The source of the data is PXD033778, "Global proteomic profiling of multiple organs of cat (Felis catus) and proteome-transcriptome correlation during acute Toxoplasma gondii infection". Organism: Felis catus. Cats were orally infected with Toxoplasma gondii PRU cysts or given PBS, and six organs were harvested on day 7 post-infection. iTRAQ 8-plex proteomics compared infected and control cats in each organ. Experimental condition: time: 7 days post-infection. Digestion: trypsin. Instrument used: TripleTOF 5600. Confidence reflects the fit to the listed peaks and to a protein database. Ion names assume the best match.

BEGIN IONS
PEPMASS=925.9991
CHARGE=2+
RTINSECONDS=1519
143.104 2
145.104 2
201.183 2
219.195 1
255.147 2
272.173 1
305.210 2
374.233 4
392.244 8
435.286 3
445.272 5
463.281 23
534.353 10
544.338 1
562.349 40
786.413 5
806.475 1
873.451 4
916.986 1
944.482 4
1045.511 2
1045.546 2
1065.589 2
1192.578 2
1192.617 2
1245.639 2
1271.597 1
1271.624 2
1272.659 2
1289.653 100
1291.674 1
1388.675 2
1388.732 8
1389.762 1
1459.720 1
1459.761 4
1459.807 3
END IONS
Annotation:
y2 +PR: 272.17
y8: 786.41
y9 +S: 873.45
y10 +A: 944.48
y11 +T: 1045.51
y12 +F: 1192.58
y13 +P: 1289.65
y14 +V: 1388.73
y15 +A: 1459.76
b1 +[iTRAQ8plex]-S: 392.24
b2 +A: 463.28
b3 +V: 562.35
b5 +PF: 806.48
b8 +TAS: 1065.59
y2-NH3: 255.15
y13-H2O: 1271.62
b2-H2O: 445.27
b3-H2O: 544.34
a2: 435.29
a3: 534.35
prec-H2O++: 916.99
Interpretation: [iTRAQ8plex]-SAVPFTASPATSSAPR
Confidence: high
Mods: an iTRAQ 8-plex tag on the N-terminus
Formula: C74[13C]7H131N22[15N]O26
Cleavages seen: 9 of 15
Protein: PDZ and LIM domain 1 (PDLIM1, A0ABI7XWP8)
Species: Felis catus
Precursor neutral mass: 1849.984 Da
Order not shown by the fragments: P9-A14, P15-R16